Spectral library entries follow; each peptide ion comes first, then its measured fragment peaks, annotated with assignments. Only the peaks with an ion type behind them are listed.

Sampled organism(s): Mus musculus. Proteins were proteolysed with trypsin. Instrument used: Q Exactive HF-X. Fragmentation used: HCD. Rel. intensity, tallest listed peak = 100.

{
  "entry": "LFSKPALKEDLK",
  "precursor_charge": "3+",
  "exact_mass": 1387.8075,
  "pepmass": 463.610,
  "mass_to_charge": [120.081,129.102,147.113,216.134,233.165,260.197,261.161,375.226,457.272,504.267,564.836,632.361,638.371,654.344,745.448,816.481,895.524,913.534],
  "i": [41,100,17,19,30,27,4,2,12,4,4,4,7,11,3,3,3,32],
  "assignment": ["immonium F","y1-18","y1","SK internal","a2","y2","b2","y3","y8(2+)","y4","y10(2+)","y5","y11(2+)","PALKED internal","y6","y7","y8-18","y8"]
}
Probability correct: 0.99